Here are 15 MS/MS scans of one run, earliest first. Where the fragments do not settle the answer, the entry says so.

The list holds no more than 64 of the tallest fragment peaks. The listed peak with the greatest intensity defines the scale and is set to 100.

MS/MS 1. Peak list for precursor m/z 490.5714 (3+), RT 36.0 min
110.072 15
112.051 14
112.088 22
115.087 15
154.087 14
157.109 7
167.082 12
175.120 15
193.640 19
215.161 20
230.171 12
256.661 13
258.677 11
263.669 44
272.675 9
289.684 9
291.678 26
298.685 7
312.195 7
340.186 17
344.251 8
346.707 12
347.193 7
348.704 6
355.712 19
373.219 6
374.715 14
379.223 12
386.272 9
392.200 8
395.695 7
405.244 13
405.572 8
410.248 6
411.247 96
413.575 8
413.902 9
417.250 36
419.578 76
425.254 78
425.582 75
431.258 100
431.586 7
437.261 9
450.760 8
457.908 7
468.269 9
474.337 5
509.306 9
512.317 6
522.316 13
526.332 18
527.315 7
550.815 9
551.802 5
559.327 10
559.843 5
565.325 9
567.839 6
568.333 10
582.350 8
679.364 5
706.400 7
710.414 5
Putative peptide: [+229.1629]-RAS[+79.9663]PS[+79.9663]PPRGR - high
Bonds covered: 3 of 9
Ion assignments: [(112.088, "immonium R-NH3"), (157.109, "y1-H2O"), (175.120, "y1"), (193.640, "b1++"), (230.171, "cleaved tag"), (263.669, "b3-H3PO4++"), (291.678, "y5++"), (312.195, "b4-H3PO4++"), (374.715, "y7-H3PO4++"), (386.272, "b1"), (395.695, "b5-H3PO4++"), (468.269, "y4-NH3"), (526.332, "b3-H3PO4"), (565.325, "y5-NH3"), (582.350, "y5")]

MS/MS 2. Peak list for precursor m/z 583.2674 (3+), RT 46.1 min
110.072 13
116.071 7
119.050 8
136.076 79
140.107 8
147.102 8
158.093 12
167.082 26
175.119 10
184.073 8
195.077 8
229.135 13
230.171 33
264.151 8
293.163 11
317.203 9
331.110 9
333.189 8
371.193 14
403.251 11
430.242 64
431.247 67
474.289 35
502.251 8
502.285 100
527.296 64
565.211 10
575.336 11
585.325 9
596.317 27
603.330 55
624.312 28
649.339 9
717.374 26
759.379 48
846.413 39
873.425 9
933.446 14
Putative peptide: [+229.1629]-SNATNSSYS[+79.9663]PPTGR - high
Bonds covered: 9 of 13
Ion assignments: [(136.076, "immonium Y"), (158.093, "y1-NH3"), (175.119, "y1"), (230.171, "cleaved tag"), (264.151, "y5++"), (317.203, "b1"), (333.189, "y3"), (403.251, "a2"), (430.242, "y4"), (431.247, "b2"), (474.289, "a3"), (502.285, "b3"), (527.296, "y5"), (575.336, "a4"), (585.325, "b4-H2O"), (596.317, "y6-H3PO4"), (603.330, "b4"), (717.374, "b5"), (759.379, "y7-H3PO4"), (846.413, "y8-H3PO4"), (873.425, "b7-H2O"), (933.446, "y9-H3PO4")]

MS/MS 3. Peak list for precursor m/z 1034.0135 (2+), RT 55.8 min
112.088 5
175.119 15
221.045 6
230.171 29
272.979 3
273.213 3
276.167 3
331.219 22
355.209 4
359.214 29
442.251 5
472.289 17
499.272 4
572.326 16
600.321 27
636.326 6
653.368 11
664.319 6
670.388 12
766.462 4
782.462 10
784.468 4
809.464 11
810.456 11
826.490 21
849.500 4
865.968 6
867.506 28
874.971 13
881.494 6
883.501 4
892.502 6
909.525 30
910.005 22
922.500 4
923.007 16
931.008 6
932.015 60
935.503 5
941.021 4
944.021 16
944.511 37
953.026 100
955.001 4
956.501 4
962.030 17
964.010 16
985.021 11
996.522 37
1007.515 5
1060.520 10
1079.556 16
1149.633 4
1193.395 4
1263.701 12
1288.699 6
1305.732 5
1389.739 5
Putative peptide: [+229.1629]-EM[+15.9949]GTPLADT[+79.9663]PTRPVTR - fairly high
Bonds covered: 7 of 15
Ion assignments: [(112.088, "immonium R-NH3"), (175.119, "y1"), (230.171, "cleaved tag"), (276.167, "y2"), (331.219, "a1"), (355.209, "internal PTR"), (359.214, "b1"), (442.251, "b2-CH4SO"), (472.289, "y4"), (499.272, "b3-CH4SO"), (600.321, "b4-CH4SO"), (636.326, "a4"), (653.368, "y12-H3PO4++"), (664.319, "b4"), (809.464, "y7-NH3"), (810.456, "b6-CH4SO"), (826.490, "y7"), (881.494, "b7-CH4SO"), (909.525, "y8-H3PO4"), (985.021, "precursor-H3PO4++"), (996.522, "b8-CH4SO"), (1007.515, "y8"), (1060.520, "b8"), (1305.732, "y12-H3PO4")]

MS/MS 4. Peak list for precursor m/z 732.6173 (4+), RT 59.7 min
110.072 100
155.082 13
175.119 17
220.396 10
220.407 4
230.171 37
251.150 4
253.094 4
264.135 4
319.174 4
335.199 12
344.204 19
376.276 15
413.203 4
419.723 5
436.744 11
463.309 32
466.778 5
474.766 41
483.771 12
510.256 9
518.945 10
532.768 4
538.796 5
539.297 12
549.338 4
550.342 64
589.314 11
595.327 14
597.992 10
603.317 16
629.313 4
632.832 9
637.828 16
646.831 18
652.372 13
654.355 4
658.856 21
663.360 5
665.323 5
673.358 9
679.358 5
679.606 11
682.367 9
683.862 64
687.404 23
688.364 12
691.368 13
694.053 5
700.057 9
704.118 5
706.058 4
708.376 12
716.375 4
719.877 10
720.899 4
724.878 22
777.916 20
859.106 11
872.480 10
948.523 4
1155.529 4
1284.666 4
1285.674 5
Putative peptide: [+229.1629]-RQLS[+79.9663]HDQESVGPPSLDGQHSSK[+229.1629] - high
Bonds covered: 8 of 21
Ion assignments: [(110.072, "immonium H"), (155.082, "internal GP"), (230.171, "cleaved tag"), (253.094, "internal HD"), (335.199, "y4-H2O++"), (344.204, "y4++"), (376.276, "y1"), (413.203, "internal PSLD"), (436.744, "y6++"), (463.309, "y2"), (474.766, "b6-H3PO4++"), (510.256, "internal PPSLD"), (538.796, "b7-H3PO4++"), (550.342, "y3"), (603.317, "b8-H3PO4++"), (646.831, "b9-H3PO4++"), (682.367, "y11-H2O++"), (687.404, "y4"), (691.368, "y11++"), (719.877, "y12++"), (724.878, "b11-H3PO4++"), (872.480, "y6"), (948.523, "b6-H3PO4"), (1284.666, "y10"), (1285.674, "y10 M+1")]

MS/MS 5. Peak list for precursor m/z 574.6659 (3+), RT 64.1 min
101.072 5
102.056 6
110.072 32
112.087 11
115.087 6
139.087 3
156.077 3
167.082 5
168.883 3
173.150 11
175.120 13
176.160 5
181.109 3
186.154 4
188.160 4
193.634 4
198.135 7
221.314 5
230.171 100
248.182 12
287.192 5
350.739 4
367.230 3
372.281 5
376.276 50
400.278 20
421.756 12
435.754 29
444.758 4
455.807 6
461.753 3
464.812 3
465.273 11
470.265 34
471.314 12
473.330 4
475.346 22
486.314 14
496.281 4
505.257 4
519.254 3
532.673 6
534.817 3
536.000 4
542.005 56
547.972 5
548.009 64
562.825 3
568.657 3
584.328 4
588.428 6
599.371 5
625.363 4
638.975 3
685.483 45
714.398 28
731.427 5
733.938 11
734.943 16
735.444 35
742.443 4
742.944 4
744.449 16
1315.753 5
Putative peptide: [+229.1629]-GIAQDRS[+79.9663]PLVK[+229.1629] - high
Bonds covered: 10 of 10
Ion assignments: [(101.072, "immonium Q"), (112.087, "immonium R-NH3"), (230.171, "cleaved tag"), (287.192, "b1"), (372.281, "a2"), (376.276, "y1"), (400.278, "b2"), (435.754, "b6++"), (455.807, "y6-H3PO4++"), (470.265, "b7-H3PO4++"), (471.314, "b3"), (475.346, "y2"), (496.281, "y6-NH3++"), (519.254, "b7++"), (542.005, "precursor-H3PO4+++"), (568.657, "precursor-H2O+++"), (588.428, "y3"), (599.371, "b4"), (685.483, "y4"), (714.398, "b5")]

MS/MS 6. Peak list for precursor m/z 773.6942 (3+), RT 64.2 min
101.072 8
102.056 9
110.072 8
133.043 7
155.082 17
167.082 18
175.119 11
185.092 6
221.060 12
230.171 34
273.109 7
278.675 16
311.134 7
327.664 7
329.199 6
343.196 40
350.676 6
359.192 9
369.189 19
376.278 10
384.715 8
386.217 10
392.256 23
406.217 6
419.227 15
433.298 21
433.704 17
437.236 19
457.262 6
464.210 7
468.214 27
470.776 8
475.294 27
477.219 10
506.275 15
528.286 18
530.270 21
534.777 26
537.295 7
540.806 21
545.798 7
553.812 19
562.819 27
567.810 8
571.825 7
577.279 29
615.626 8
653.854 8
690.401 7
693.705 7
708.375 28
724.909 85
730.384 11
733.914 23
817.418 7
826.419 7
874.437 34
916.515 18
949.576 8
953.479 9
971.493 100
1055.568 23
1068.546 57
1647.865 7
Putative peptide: [+229.1629]-RTS[+79.9663]ET[+79.9663]SISPPGSSIGSPNR - low or [+229.1629]-RTS[+79.9663]ETSIS[+79.9663]PPGSSIGSPNR - very low or [+229.1629]-RT[+79.9663]SET[+79.9663]SISPPGSSIGSPNR - very low or [+229.1629]-RT[+79.9663]SETSIS[+79.9663]PPGSSIGSPNR - very low
Ion assignments, taking the likeliest candidate: [(102.056, "immonium E"), (175.119, "y1"), (230.171, "cleaved tag"), (278.675, "b3-H3PO4++"), (327.664, "b3++"), (343.196, "b4-H3PO4++"), (369.189, "y3-NH3"), (386.217, "y3"), (433.704, "b5-H3PO4++"), (477.219, "b6-H3PO4++"), (530.270, "y5"), (534.777, "y11++"), (577.279, "b8-H3PO4++"), (730.384, "y7"), (817.418, "y8"), (874.437, "y9"), (953.479, "y10-H2O"), (971.493, "y10"), (1068.546, "y11")]

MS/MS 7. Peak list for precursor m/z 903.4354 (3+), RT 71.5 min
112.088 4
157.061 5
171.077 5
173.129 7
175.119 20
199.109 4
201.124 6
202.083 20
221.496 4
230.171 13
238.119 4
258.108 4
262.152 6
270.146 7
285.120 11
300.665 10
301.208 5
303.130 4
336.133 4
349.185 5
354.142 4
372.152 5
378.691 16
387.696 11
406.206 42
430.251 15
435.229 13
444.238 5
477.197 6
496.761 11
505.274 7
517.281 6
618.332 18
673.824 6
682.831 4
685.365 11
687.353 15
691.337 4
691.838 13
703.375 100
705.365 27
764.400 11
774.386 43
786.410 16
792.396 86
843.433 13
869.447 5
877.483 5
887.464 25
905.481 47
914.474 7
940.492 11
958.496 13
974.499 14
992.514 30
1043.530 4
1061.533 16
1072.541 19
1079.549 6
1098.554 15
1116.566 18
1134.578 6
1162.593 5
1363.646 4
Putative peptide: [+229.1629]-AESTSSISSTNSLSAATT[+79.9663]PTVGSSR - high
Bonds covered: 15 of 24
Ion assignments: [(112.088, "immonium R-NH3"), (173.129, "internal SI-CO"), (175.119, "y1"), (199.109, "internal PT"), (201.124, "internal SI"), (202.083, "internal NS"), (230.171, "cleaved tag"), (262.152, "y2"), (285.120, "internal STN-H2O"), (301.208, "b1"), (303.130, "internal STN"), (349.185, "y3"), (406.206, "y4"), (430.251, "b2"), (444.238, "y9-H3PO4++"), (505.274, "y5"), (517.281, "b3"), (618.332, "b4"), (685.365, "y7-H2O"), (687.353, "b5-H2O"), (703.375, "y7"), (705.365, "b5"), (764.400, "a6"), (774.386, "b6-H2O"), (786.410, "y8-H3PO4"), (792.396, "b6"), (877.483, "a7"), (887.464, "b7-H2O"), (905.481, "b7"), (958.496, "y10-H3PO4"), (974.499, "b8-H2O"), (992.514, "b8"), (1061.533, "b9-H2O"), (1079.549, "b9"), (1116.566, "y12-H3PO4"), (1162.593, "b10-H2O"), (1363.646, "b12-H2O")]

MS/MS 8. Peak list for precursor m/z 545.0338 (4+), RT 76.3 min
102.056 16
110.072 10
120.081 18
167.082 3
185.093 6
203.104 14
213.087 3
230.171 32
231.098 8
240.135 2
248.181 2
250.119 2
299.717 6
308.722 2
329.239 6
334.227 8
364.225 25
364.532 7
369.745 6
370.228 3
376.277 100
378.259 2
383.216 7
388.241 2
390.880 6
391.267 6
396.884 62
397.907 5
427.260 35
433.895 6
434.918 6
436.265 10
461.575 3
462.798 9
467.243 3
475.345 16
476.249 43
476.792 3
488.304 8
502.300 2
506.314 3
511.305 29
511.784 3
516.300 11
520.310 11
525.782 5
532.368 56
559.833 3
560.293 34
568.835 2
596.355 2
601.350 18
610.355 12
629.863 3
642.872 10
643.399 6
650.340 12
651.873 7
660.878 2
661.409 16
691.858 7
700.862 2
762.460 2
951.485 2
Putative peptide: [+229.1629]-VIRS[+79.9663]ADVS[+79.9663]PTTEGVK[+229.1629] - fairly high or [+229.1629]-VIRS[+79.9663]ADVSPT[+79.9663]TEGVK[+229.1629] - very low
Bonds covered: 10 of 14
Ion assignments, taking the likeliest candidate: [(102.056, "immonium E"), (185.093, "internal TT-H2O"), (203.104, "internal TT"), (213.087, "internal TE-H2O"), (230.171, "cleaved tag"), (231.098, "internal TE"), (299.717, "b3++"), (329.239, "b1"), (334.227, "b4-H3PO4++"), (369.745, "b5-H3PO4++"), (376.277, "y1"), (383.216, "b4++"), (427.260, "b6-H3PO4++"), (467.243, "b6-H2O++"), (475.345, "y2"), (476.249, "b6++"), (476.792, "b7-H3PO4++"), (525.782, "b7++"), (532.368, "y3"), (560.293, "b8-H3PO4++"), (643.399, "y4-H2O"), (661.409, "y4"), (762.460, "y5"), (951.485, "b6")]

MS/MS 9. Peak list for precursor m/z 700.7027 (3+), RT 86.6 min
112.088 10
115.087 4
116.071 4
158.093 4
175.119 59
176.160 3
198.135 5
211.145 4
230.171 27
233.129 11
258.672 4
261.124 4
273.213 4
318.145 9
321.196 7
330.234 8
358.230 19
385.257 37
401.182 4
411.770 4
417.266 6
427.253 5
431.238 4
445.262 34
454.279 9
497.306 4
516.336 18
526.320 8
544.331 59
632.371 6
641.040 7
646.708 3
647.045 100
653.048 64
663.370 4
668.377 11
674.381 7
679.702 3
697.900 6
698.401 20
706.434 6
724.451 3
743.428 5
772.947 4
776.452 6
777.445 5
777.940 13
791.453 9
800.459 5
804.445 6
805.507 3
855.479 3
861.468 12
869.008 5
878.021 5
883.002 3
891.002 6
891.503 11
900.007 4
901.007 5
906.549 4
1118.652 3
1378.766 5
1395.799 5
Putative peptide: [+229.1629]-QSVPYGM[+15.9949]ATVIRS[+79.9663]PLR - high
Bonds covered: 7 of 15
Ion assignments: [(112.088, "immonium R-NH3"), (158.093, "y1-NH3"), (175.119, "y1"), (230.171, "cleaved tag"), (318.145, "internal PYG"), (330.234, "a1"), (358.230, "b1"), (385.257, "y3"), (411.770, "y7-H3PO4++"), (417.266, "a2"), (427.253, "b2-H2O"), (445.262, "b2"), (454.279, "y4-H3PO4"), (516.336, "a3"), (526.320, "b3-H2O"), (544.331, "b3"), (776.452, "a5"), (804.445, "b5"), (861.468, "b6")]

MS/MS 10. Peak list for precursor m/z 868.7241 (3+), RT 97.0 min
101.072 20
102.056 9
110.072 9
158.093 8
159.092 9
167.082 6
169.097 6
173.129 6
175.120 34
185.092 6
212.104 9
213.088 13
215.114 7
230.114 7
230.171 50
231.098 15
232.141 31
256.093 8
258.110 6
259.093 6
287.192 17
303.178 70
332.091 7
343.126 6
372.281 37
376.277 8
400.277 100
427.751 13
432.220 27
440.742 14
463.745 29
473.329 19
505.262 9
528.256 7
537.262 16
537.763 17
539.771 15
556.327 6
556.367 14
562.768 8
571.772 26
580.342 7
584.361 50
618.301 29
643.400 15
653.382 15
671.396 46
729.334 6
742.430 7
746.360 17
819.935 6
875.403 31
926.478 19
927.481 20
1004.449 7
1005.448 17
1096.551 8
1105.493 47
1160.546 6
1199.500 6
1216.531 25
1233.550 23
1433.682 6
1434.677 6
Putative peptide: [+229.1629]-GLPSSAS[+79.9663]DM[+15.9949]SLQTEEQWEAGR - high
Bonds covered: 16 of 20
Ion assignments: [(101.072, "immonium Q"), (102.056, "immonium E"), (158.093, "y1-NH3"), (159.092, "immonium W"), (167.082, "internal PS-H2O"), (175.120, "y1"), (185.092, "internal PS"), (212.104, "internal QT-H2O"), (213.088, "internal TE-H2O"), (215.114, "y2-NH3"), (230.114, "internal QT"), (230.171, "cleaved tag"), (231.098, "internal TE"), (232.141, "y2"), (258.110, "internal EQ"), (259.093, "internal EE"), (287.192, "b1"), (303.178, "y3"), (372.281, "a2"), (400.277, "b2"), (432.220, "y4"), (556.367, "a4"), (584.361, "b4"), (618.301, "y5"), (643.400, "a5"), (653.382, "b5-H2O"), (671.396, "b5"), (729.334, "y6-NH3"), (742.430, "b6"), (746.360, "y6"), (875.403, "y7"), (926.478, "b8-H3PO4"), (927.481, "b8-H3PO4 M+1"), (1004.449, "y8"), (1105.493, "y9"), (1160.546, "b10-H3PO4"), (1216.531, "y10-NH3"), (1233.550, "y10"), (1433.682, "y12"), (1434.677, "y12 M+1")]

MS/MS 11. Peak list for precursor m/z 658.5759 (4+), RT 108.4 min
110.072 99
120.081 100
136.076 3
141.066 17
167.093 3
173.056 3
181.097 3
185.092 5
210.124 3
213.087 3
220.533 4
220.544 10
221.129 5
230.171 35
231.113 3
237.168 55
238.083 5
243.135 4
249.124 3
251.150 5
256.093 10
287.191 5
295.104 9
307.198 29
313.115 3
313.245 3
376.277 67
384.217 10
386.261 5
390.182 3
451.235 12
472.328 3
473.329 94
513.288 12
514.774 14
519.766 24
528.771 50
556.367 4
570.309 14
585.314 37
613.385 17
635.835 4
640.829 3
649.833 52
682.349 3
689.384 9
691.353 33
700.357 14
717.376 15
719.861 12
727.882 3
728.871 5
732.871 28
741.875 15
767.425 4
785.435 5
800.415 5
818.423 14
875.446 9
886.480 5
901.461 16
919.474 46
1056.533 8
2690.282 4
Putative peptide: [+229.1629]-GPEGFTTHLETTFTGDGT[+79.9663]PK[+229.1629] - high
Bonds covered: 12 of 19
Ion assignments: [(110.072, "immonium H"), (120.081, "immonium F"), (173.056, "internal GD"), (221.129, "internal FT-CO"), (230.171, "cleaved tag"), (231.113, "internal FT-H2O"), (237.168, "y2++"), (243.135, "internal LE"), (249.124, "internal FT"), (251.150, "internal HL"), (287.191, "b1"), (307.198, "y4-H3PO4++"), (376.277, "y1"), (473.329, "y2"), (513.288, "b3"), (519.766, "b8-H2O++"), (528.771, "b8++"), (556.367, "y3-H3PO4"), (570.309, "b4"), (585.314, "b9++"), (613.385, "y4-H3PO4"), (640.829, "b10-H2O++"), (649.833, "b10++"), (689.384, "a5"), (691.353, "b11-H2O++"), (700.357, "b11++"), (717.376, "b5"), (741.875, "b12-H2O++"), (785.435, "y6-H3PO4"), (800.415, "b6-H2O"), (818.423, "b6"), (886.480, "y7-H3PO4"), (901.461, "b7-H2O"), (919.474, "b7"), (1056.533, "b8")]

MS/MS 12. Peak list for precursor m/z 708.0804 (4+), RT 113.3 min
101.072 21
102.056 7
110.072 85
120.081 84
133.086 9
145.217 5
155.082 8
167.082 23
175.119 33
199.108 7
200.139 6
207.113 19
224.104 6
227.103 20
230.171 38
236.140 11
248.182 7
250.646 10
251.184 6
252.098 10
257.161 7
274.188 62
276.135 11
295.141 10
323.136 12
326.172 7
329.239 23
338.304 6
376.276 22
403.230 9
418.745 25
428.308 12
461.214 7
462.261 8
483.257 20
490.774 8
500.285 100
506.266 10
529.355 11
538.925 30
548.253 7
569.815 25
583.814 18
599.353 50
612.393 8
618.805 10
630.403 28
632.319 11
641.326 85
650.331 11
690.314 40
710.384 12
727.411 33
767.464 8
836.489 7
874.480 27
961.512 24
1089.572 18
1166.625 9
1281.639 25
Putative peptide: [+229.1629]-VVTTHS[+79.9663]SGWDPS[+79.9663]PGASFQVPEVR - fairly high or [+229.1629]-VVTTHSS[+79.9663]GWDPS[+79.9663]PGASFQVPEVR - very low
Bonds covered: 15 of 22
Ion assignments, taking the likeliest candidate: [(101.072, "immonium Q"), (102.056, "immonium E"), (110.072, "immonium H"), (120.081, "immonium F"), (155.082, "internal PG"), (175.119, "y1"), (199.108, "internal PE-CO"), (227.103, "internal PE"), (230.171, "cleaved tag"), (250.646, "y4++"), (257.161, "y2-NH3"), (274.188, "y2"), (276.135, "internal FQ"), (326.172, "internal VPE"), (329.239, "b1"), (403.230, "y3"), (418.745, "b6-H3PO4++"), (428.308, "b2"), (462.261, "b7-H3PO4++"), (483.257, "y4-NH3"), (490.774, "b8-H3PO4++"), (500.285, "y4"), (529.355, "b3"), (583.814, "b9-H3PO4++"), (599.353, "y5"), (612.393, "b4-H2O"), (630.403, "b4"), (641.326, "b10-H3PO4++"), (690.314, "b10++"), (710.384, "y6-NH3"), (727.411, "y6"), (767.464, "b5"), (836.489, "b6-H3PO4"), (874.480, "y7"), (961.512, "y8"), (1089.572, "y10"), (1166.625, "b9-H3PO4"), (1281.639, "b10-H3PO4")]

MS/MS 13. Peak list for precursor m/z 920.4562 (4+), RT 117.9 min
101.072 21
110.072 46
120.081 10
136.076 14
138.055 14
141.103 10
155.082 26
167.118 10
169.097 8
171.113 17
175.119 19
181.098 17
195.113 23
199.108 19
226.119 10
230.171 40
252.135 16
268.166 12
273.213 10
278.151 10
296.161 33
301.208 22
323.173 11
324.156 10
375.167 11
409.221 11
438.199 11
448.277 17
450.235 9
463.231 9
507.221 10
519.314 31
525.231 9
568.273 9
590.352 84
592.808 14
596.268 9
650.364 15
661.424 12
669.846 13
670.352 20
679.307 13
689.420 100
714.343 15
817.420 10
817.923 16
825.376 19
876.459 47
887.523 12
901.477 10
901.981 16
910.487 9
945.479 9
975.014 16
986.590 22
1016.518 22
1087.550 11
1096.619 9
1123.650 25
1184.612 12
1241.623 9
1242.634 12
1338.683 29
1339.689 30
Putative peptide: [+229.1629]-AFAAVPTVHPPENSATQPPTPGPAAS[+79.9663]PEQLSFR - fairly high
Bonds covered: 13 of 32
Ion assignments: [(101.072, "immonium Q"), (110.072, "immonium H"), (120.081, "immonium F"), (141.103, "internal PA-CO"), (155.082, "internal PG"), (167.118, "internal PP-CO"), (169.097, "internal PA"), (171.113, "internal AV"), (175.119, "y1"), (181.098, "internal PT-H2O"), (195.113, "internal PP"), (199.108, "internal PT"), (226.119, "internal QP"), (230.171, "cleaved tag"), (252.135, "internal PGP"), (268.166, "internal AVP"), (273.213, "a1"), (278.151, "internal PPT-H2O"), (296.161, "internal PPT"), (301.208, "b1"), (323.173, "internal QPP"), (324.156, "internal PPE"), (409.221, "y3"), (438.199, "internal PPEN"), (448.277, "b2"), (450.235, "internal PPTPG"), (519.314, "b3"), (525.231, "internal PPENS"), (590.352, "b4"), (592.808, "y11-H3PO4++"), (596.268, "internal PPENSA"), (650.364, "y5"), (661.424, "a5"), (669.846, "y13-H3PO4++"), (670.352, "y13-H3PO4++ M+1"), (689.420, "b5"), (817.420, "y16-H3PO4++"), (817.923, "y16-H3PO4++ M+1"), (876.459, "y7"), (887.523, "b7"), (901.477, "b16-H2O++"), (901.981, "b16-H2O++ M+1"), (910.487, "b16++"), (945.479, "y8-H3PO4"), (986.590, "b8"), (1016.518, "y9-H3PO4"), (1087.550, "y10-H3PO4"), (1123.650, "b9"), (1184.612, "y11-H3PO4"), (1241.623, "y12-H3PO4"), (1242.634, "y12-H3PO4 M+1"), (1338.683, "y13-H3PO4"), (1339.689, "y13-H3PO4 M+1")]

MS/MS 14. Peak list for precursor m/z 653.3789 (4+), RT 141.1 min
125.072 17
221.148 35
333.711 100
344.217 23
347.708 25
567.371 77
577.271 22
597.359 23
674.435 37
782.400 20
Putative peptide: [+229.1629]-NLAS[+79.9663]PEGTLATLGLK[+229.1629]TEK[+229.1629] - low
Ion assignments: [(344.217, "b1"), (567.371, "y6++"), (597.359, "b4-H3PO4"), (674.435, "y8++")]

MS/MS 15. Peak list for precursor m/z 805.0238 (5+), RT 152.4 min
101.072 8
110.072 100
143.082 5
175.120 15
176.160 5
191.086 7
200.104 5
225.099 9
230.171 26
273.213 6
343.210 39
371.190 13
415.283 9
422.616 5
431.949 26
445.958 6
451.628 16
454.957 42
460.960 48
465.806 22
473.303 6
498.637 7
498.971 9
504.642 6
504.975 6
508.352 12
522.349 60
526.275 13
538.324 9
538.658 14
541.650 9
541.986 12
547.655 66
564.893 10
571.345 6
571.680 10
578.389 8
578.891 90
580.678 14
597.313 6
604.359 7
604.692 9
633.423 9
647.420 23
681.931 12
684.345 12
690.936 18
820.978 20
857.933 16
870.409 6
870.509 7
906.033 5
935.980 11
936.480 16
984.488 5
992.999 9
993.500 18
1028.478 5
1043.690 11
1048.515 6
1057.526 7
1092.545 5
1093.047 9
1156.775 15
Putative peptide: [+229.1629]-K[+229.1629]LETLLHSMEVAQNGVAK[+229.1629]EEGTGESAGGS[+79.9663]PAR - high
Bonds covered: 12 of 31
Ion assignments: [(101.072, "immonium Q"), (110.072, "immonium H"), (175.120, "y1"), (200.104, "internal AQ"), (225.099, "internal HS"), (230.171, "cleaved tag"), (343.210, "y3"), (415.283, "b3++"), (431.949, "b7+++"), (460.960, "b8+++"), (465.806, "b4++"), (504.642, "b9+++"), (504.975, "b9+++ M+1"), (522.349, "b5++"), (526.275, "y6-H3PO4"), (547.655, "b10+++"), (578.891, "b6++"), (580.678, "b11+++"), (597.313, "y7-H3PO4"), (604.359, "b12+++"), (604.692, "b12+++ M+1"), (647.420, "b7++"), (681.931, "b8-H2O++"), (684.345, "y8-H3PO4"), (690.936, "b8++"), (820.978, "b10++"), (857.933, "y16-H3PO4++"), (870.409, "y10-H3PO4"), (870.509, "b11++"), (906.033, "b12++"), (935.980, "y18-H3PO4++"), (936.480, "y18-H3PO4++ M+1"), (992.999, "y19-H3PO4++"), (993.500, "y19-H3PO4++ M+1"), (1028.478, "y12-H3PO4"), (1043.690, "b5"), (1092.545, "y21-H3PO4++"), (1093.047, "y21-H3PO4++ M+1"), (1156.775, "b6")]

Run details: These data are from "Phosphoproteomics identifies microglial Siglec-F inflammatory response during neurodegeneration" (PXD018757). Organism: Mus musculus. Phosphoproteomics of mouse models of neurodegeneration (CK-p25, 5XFAD, Tau P301S) in hippocampus and cortex, compared with wild-type or control mice. TMT-multiplexed peptides were enriched for phosphotyrosine, MAPK/CDK substrate motifs or global phosphopeptides. Recorded for this sample: method: TMT labelled, phosphopeptide enrichment, LC-MS/MS. The protease used was trypsin. MS/MS fragmentation: HCD.